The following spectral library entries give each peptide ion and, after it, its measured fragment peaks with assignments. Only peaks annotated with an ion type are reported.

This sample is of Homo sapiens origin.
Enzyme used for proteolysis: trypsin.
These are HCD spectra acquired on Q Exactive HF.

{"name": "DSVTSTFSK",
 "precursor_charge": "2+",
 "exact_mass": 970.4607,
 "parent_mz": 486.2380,
 "m_z": [120.080,129.102,130.086,147.112,159.112,173.128,175.071,185.055,187.107,201.122,203.065,216.133,221.128,234.144,249.124,284.123,318.144,336.153,381.211,385.170,403.181,464.248,482.257,551.283,569.290,652.327,670.337,769.404],
 "abundance": [206,278,98,127,97,65,384,84,30,79,276,55,31,291,29,201,54,37,216,29,29,31,158,30,343,103,999,282],
 "ion": ["immonium F","y1-H2O","y1-NH3","y1","SV-CO internal","VT-CO internal","a2","b2-H2O","SV internal","VT internal","b2","y2-H2O","TF-CO internal","y2","TF internal","b3-H2O","STF-H2O internal","STF internal","y3","b4-H2O","b4","y4-H2O","y4","y5-H2O","y5","y6-H2O","y6","y7"]}
Confidence in the match: confident, 99%

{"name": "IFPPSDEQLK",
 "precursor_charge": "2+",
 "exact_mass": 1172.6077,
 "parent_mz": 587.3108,
 "m_z": [120.081,129.102,130.086,147.112,195.112,233.164,260.196,261.159,300.118,370.241,388.254,397.170,408.707,429.158,448.224,457.233,517.294,526.213,557.217,632.319,654.268,670.301,719.354,798.393,799.385,816.406,895.453,913.458],
 "abundance": [258,70,39,88,26,313,30,92,22,16,28,62,270,23,14,999,68,49,42,31,94,38,137,21,21,546,27,424],
 "ion": ["immonium F","y1-H2O","y1-NH3","y1","PP internal","a2","y2","b2","PSD internal","y3-H2O","y3","PPSD internal","y7++","PSDE internal","y8-H2O++","y8++","y4","PPSDE internal","PSDEQ internal","y5","PPSDEQ internal","PSDEQL internal","y6","y7-H2O","y7-NH3","y7","y8-H2O","y8"]}
Confidence in the match: confident, 99%